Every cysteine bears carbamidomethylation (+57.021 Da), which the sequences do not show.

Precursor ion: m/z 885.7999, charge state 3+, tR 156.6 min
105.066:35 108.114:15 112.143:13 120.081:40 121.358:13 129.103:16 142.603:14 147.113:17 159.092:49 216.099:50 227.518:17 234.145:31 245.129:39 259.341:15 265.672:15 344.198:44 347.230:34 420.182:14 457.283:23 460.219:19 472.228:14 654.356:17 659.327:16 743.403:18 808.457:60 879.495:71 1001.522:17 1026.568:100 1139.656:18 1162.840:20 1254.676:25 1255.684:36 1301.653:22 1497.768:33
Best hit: SQPFVLAGSGTLGWDIFASNFILSK
Estimated probability: 99%
Calculated monoisotopic mass: 2654.3744 Da | Precursor mass error: +1.3 ppm | Intensity explained: 76% | Bond coverage: 12 of 24 | Taxon: Saccharomyces cerevisiae | Measured neutral mass: 2654.378 Da | Residues the ladder does not order: S1-Q2, P3-F4, V5-A7, G8-L12, G13-W14, S19-I22
Matched peaks: y1 at 147.113 | y2 at 234.145 | y3 at 347.230 | y7 at 808.457 | y8 at 879.495 | y9 at 1026.568 | y10 at 1139.656 | y11 at 1254.676 | y13 at 1497.768 | b2 at 216.099 | b4 at 460.219 | b7 at 743.403 | y1-H2O at 129.103 | b6-H2O at 654.356 | internal PF at 245.129 | internal PFV at 344.198 | internal PFVL at 457.283 | imm(F) at 120.081 | imm(W) at 159.092 | y11 isotope at 1255.684

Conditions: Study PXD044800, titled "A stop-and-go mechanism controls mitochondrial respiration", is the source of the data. Taxonomy: Saccharomyces cerevisiae. Recorded for this sample: material: mitochondria. The sample was digested using trypsin. Instrument = Orbitrap Exploris 480.